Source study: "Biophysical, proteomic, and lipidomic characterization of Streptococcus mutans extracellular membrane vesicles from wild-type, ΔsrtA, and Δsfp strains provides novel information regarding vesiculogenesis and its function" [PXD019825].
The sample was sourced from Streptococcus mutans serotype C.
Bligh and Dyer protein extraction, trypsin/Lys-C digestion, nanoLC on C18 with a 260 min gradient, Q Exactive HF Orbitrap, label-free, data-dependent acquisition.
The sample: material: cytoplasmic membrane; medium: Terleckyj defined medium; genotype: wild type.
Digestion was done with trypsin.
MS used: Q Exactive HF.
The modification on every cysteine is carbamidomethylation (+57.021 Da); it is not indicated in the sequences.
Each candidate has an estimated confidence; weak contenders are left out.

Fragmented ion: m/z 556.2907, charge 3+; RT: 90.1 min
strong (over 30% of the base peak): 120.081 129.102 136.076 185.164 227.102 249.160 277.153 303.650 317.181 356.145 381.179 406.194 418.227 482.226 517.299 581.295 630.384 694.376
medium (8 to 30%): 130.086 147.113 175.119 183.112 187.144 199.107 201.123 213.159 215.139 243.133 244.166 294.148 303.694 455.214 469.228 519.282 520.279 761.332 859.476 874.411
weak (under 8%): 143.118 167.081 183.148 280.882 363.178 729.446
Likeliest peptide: YLELPEEVLVTSM(+15.99)K 99%
Calculated mass: 1665.8535 Da
Explained intensity: 84%
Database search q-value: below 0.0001
Protein match: Glycine--tRNA ligase beta subunit (glyS, Q8CWY5)
Taxon: Streptococcus mutans
Residues the ladder does not order: Y1-L2, P5-E7
Explained peaks: y1-H2O = 129.10; y1-NH3 = 130.09; immonium Y = 136.08; y1 = 147.11; int VT-H2O = 183.11; int VL-CO = 185.16; int PE-CO = 199.11; int VT = 201.12; int VL = 213.16; int LE-CO = 215.14; int PE = 227.10; int LE = 243.13; a2 = 249.16; b2 = 277.15; y2 = 294.15; y3-CH4SO = 317.18; int PEE = 356.15; y3 = 381.18; b3 = 406.19; y4-CH4SO = 418.23; int PEEV = 455.21; int ELPE = 469.23; y4 = 482.23; y5-CH4SO = 517.30; b4 = 519.28; y5 = 581.30; y6-CH4SO = 630.38; y6 = 694.38; y7-CH4SO = 729.45; b7 = 874.41